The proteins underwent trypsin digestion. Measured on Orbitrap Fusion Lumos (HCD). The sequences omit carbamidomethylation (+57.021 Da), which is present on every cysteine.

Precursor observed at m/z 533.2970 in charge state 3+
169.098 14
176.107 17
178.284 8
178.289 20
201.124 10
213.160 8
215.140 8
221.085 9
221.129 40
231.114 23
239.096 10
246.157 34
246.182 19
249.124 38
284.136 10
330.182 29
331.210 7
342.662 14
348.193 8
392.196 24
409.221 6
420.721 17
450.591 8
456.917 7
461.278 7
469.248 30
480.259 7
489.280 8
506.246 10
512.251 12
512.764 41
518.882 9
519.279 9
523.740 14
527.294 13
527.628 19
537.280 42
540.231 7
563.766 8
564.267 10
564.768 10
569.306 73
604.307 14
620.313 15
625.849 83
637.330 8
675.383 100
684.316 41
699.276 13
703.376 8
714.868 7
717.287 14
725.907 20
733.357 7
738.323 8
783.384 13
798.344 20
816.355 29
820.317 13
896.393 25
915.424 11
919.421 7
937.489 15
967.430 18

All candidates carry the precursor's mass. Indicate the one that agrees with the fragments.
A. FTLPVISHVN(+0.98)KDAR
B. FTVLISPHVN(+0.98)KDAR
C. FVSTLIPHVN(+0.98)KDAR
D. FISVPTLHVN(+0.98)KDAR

Pick B, FTVLISPHVN(+0.98)KDAR. Matching b and y ions: 8 for A, 15 for B, 8 for C and 8 for D.

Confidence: 99%
What each peak is: 675.383 = y_12^2, 625.849 = y_11^2, 569.306 = y_10^2, 512.764 = y_9^2, 221.129 = a_2, 249.124 = b_2, 246.157 = y_2, 469.248 = y_8^2, 330.182 = b_3-H2O, 231.114 = b_2-H2O, 725.907 = y_13^2, 527.628 = prec-H2O^3 isotope, 420.721 = y_7^2, 937.489 = y_8, 604.307 = y_5, 527.294 = prec-H2O^3, 201.124 = TV internal, 489.280 = y_4, 450.591 = y_12^3, 213.160 = VL internal, 703.376 = y_6, 348.193 = b_3, 461.278 = b_4, 480.259 = HVN(+0.98)K internal